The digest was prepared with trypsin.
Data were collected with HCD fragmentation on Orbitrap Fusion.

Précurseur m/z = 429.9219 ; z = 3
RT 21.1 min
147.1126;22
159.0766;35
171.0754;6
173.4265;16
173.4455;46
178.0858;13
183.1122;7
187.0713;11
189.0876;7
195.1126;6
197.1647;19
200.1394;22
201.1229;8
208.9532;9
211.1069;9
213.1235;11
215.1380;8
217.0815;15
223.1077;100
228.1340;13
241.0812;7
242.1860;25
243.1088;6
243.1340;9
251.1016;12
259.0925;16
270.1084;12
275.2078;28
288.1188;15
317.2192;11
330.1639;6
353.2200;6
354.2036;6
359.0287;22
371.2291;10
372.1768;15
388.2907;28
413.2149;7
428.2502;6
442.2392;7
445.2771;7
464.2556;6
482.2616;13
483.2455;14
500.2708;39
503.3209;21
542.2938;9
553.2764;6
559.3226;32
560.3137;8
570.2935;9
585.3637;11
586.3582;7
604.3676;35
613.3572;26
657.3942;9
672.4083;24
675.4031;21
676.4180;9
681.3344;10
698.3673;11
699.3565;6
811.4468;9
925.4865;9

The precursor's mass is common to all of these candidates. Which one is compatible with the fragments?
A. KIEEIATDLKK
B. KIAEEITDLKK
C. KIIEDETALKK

Candidate A. Count of matched b and y ions: 10 for A, 6 for B and 4 for C.

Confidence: high, 99%
Fragment assignments: 500.27 (b4) | 604.37 (y5) | 388.29 (y3) | 275.21 (y2) | 613.36 (b5) | 242.19 (b2) | 147.11 (y1) | 503.32 (y4) | 675.40 (y6) | 288.12 (int ATD) | 372.18 (int IEE) | 483.25 (b4-NH3) | 482.26 (b4-H2O) | 270.11 (int ATD-H2O) | 585.36 (a5) | 371.23 (b3) | 657.39 (y6-H2O) | 586.36 (y5-H2O) | 354.20 (b3-NH3) | 353.22 (b3-H2O) | 330.16 (int TDL)